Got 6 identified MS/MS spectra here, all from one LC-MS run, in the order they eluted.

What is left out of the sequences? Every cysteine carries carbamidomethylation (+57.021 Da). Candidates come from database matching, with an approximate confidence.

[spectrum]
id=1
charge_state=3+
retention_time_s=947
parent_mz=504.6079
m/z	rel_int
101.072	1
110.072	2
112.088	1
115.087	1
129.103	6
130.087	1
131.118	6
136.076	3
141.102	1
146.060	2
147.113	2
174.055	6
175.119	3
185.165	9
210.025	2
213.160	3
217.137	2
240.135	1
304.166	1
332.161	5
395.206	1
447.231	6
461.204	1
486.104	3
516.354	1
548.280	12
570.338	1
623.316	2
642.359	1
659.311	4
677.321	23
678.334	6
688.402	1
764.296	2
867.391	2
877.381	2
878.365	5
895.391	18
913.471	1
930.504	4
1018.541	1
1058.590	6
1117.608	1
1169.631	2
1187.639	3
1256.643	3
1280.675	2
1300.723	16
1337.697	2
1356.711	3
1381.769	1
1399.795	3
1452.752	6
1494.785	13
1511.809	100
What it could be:
1. RVVSQYREVYGR - probable, 90%
Mods: none; Formula: C66H106N22O19
Identified fragments: {"imm(Q)": 101.072, "imm(R-NH3)": 112.088, "imm(Y)": 136.076, "y(1)+": 175.119, "y(3)+": 395.206, "b(5)+": 570.338, "y(5)+": 623.316, "b(8)+": 1018.541, "b(9)+": 1117.608, "y(10)+": 1256.643, "b(10)+": 1280.675, "b(11)+": 1337.697, "p+": 1511.809}

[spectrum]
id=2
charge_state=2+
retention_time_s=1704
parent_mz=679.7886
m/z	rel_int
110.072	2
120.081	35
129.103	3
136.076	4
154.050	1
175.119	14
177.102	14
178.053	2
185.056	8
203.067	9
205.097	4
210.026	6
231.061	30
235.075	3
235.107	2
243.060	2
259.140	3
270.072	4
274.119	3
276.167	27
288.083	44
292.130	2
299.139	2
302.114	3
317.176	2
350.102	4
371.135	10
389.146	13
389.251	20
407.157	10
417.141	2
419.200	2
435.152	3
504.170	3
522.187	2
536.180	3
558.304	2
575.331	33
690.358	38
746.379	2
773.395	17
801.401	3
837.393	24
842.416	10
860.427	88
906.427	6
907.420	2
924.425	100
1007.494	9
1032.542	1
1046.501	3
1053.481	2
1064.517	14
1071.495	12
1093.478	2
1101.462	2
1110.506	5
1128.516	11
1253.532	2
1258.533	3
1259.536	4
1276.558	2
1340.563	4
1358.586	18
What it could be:
1. DDGFSM[Oxidation]DWITR - confident, 99%
Mods: oxidation on M6; Formula: C58H83N15O21S
Identified fragments: {"imm(F)": 120.081, "y(1)+": 175.119, "internal GF-CO": 177.102, "a(2)+": 203.067, "internal GF": 205.097, "b(2)+": 231.061, "internal SM[Oxidation]": 235.075, "internal FS": 235.107, "y(2)-NH3+": 259.140, "b(3)-H2O+": 270.072, "internal DW-CO": 274.119, "y(2)+": 276.167, "b(3)+": 288.083, "internal GFS": 292.130, "internal DW": 302.114, "internal SM[Oxidation]D": 350.102, "y(3)+": 389.251, "a(4)+": 407.157, "b(4)-H2O+": 417.141, "y(6)++": 419.200, "b(4)+": 435.152, "b(5)-H2O+": 504.170, "b(5)+": 522.187, "internal SM[Oxidation]DW": 536.180, "y(4)-NH3+": 558.304, "y(4)+": 575.331, "y(5)+": 690.358, "y(6)-CH4SO+": 773.395, "y(6)+": 837.393, "y(7)-CH4SO+": 860.427, "y(7)+": 924.425, "y(8)-CH4SO+": 1007.494, "y(8)-H2O+": 1053.481, "y(9)-CH4SO+": 1064.517, "y(8)+": 1071.495, "y(9)-H2O+": 1110.506, "y(9)+": 1128.516}

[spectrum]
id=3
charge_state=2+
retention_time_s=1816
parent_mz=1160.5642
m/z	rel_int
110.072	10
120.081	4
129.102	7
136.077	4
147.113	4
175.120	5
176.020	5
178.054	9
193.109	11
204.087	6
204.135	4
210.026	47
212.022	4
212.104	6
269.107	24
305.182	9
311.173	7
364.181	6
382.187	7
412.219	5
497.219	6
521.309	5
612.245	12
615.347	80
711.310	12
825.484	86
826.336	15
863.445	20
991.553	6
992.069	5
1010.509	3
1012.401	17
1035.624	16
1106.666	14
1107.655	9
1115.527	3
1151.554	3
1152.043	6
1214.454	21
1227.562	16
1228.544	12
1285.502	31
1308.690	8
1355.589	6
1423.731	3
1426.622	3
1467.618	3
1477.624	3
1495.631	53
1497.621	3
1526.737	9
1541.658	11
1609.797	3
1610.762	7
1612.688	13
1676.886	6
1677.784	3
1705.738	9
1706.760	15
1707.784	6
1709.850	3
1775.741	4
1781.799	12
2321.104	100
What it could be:
1. HMLDDVDADSDAPIPLPNVTGK - confident, 99%
Mods: none; Formula: C99H158N26O36S
Identified fragments: {"imm(H)": 110.072, "y(1)-H2O+": 129.102, "y(1)+": 147.113, "y(2)+": 204.135, "internal PN": 212.104, "b(2)+": 269.107, "y(3)+": 305.182, "internal PNV": 311.173, "b(3)-H2O+": 364.181, "b(3)+": 382.187, "internal PNVT": 412.219, "b(4)+": 497.219, "internal PLPNV": 521.309, "b(5)+": 612.245, "y(6)+": 615.347, "b(6)+": 711.310, "y(8)+": 825.484, "b(7)+": 826.336, "b(9)+": 1012.401, "y(10)+": 1035.624, "y(11)+": 1106.666, "p-H2O++": 1151.554, "p-NH3++": 1152.043, "b(11)+": 1214.454, "b(12)+": 1285.502, "y(13)+": 1308.690, "y(14)+": 1423.731, "b(14)-H2O+": 1477.624, "b(14)+": 1495.631, "y(16)+": 1609.797}

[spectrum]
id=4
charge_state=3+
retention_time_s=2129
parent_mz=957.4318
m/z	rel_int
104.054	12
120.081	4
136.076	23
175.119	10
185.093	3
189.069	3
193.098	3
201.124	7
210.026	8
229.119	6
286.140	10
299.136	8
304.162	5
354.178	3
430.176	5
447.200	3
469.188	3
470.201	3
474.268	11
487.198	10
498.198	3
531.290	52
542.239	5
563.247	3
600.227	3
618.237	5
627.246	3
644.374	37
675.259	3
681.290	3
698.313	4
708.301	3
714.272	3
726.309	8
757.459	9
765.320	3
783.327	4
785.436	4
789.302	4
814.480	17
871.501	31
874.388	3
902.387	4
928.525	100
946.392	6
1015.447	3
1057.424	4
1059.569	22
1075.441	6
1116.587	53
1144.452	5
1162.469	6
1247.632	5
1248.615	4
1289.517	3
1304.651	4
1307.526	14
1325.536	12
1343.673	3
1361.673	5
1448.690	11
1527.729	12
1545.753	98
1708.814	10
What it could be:
1. DLGYGGYGYESYPSGGMGMGGGLLGGIER - confident, 99%
Mods: none; Formula: C125H184N32O42S2
Identified fragments: {"imm(M)": 104.054, "imm(Y)": 136.076, "y(1)+": 175.119, "internal PS": 185.093, "internal GM": 189.069, "a(2)+": 201.124, "b(2)+": 229.119, "b(3)+": 286.140, "internal PSGG": 299.136, "y(2)+": 304.162, "internal PSGGM": 430.176, "y(4)+": 474.268, "internal PSGGMG": 487.198, "y(5)+": 531.290, "b(6)+": 563.247, "y(6)+": 644.374, "a(7)+": 698.313, "b(7)-H2O+": 708.301, "b(7)+": 726.309, "y(7)+": 757.459, "b(8)-H2O+": 765.320, "b(8)+": 783.327, "y(8)+": 814.480, "y(9)+": 871.501, "y(10)+": 928.525, "b(9)+": 946.392, "b(10)-H2O+": 1057.424, "y(11)+": 1059.569, "b(10)+": 1075.441, "y(12)+": 1116.587, "b(11)-H2O+": 1144.452, "b(11)+": 1162.469, "y(13)+": 1247.632, "y(14)+": 1304.651, "b(12)-H2O+": 1307.526, "b(12)+": 1325.536, "y(15)+": 1361.673, "y(16)+": 1448.690, "y(17)+": 1545.753, "y(18)+": 1708.814}

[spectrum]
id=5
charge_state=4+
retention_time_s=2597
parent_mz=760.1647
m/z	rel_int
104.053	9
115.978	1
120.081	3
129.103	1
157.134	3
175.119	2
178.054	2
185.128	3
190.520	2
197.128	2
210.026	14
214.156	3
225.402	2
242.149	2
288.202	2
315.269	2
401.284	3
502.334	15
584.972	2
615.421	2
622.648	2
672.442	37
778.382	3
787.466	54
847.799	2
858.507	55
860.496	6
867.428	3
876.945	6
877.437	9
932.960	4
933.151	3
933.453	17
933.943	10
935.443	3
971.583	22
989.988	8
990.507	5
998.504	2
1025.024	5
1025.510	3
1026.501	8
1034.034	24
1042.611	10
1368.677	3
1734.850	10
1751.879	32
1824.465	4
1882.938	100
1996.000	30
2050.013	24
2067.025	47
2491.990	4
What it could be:
1. QLNETIKDDNRVEPVMLAIADGLTLLR - confident, 99%
Mods: none; Formula: C131H225N37O43S
Identified fragments: {"imm(M)": 104.053, "internal LA-CO": 157.134, "y(1)+": 175.119, "internal LA": 185.128, "internal PV": 197.128, "a(2)+": 214.156, "b(2)+": 242.149, "y(2)+": 288.202, "y(3)+": 401.284, "y(4)+": 502.334, "y(5)+": 615.421, "y(6)+": 672.442, "b(13)++": 778.382, "y(7)+": 787.466, "y(8)+": 858.507, "b(15)-H2O++": 867.428, "b(16)-H2O++": 932.960, "b(16)-NH3++": 933.453, "y(9)+": 971.583, "b(17)-NH3++": 989.988, "b(17)++": 998.504, "b(18)-H2O++": 1025.024, "b(18)-NH3++": 1025.510, "b(18)++": 1034.034, "y(10)+": 1042.611, "b(15)-NH3+": 1734.850, "b(15)+": 1751.879, "b(16)+": 1882.938, "b(17)+": 1996.000, "b(18)-NH3+": 2050.013, "b(18)+": 2067.025}

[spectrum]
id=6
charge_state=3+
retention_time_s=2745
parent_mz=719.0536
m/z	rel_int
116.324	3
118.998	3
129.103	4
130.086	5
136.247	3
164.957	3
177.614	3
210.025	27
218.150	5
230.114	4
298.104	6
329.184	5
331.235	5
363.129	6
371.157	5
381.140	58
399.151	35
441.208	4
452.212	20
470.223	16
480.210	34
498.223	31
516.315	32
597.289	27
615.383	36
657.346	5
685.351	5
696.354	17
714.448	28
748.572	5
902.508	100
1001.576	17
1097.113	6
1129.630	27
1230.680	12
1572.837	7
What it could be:
1. [Gln->pyro-Glu]-QGETVVVSAATGAVGMVVGQLAK - confident, 99%
Mods: cyclisation to pyroglutamate on the N-terminus; Formula: C93H159N25O31S
Identified fragments: {"y(1)-H2O+": 129.103, "y(1)-NH3+": 130.086, "y(2)+": 218.150, "internal SAA": 230.114, "b(3)+": 298.104, "internal VSAA": 329.184, "y(3)+": 331.235, "a(4)+": 371.157, "b(4)-H2O+": 381.140, "b(4)+": 399.151, "a(5)+": 470.223, "b(5)-H2O+": 480.210, "b(5)+": 498.223, "y(5)+": 516.315, "b(6)+": 597.289, "y(6)+": 615.383, "b(7)+": 696.354, "y(7)+": 714.448, "y(9)+": 902.508, "y(10)+": 1001.576, "y(12)+": 1129.630, "y(13)+": 1230.680}

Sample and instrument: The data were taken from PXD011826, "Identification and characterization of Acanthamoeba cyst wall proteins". The biological material was derived from Acanthamoeba castellanii str. Neff. Sample conditions: strain: Neff; material: purified mature cyst walls. Digestion of the proteins employed trypsin.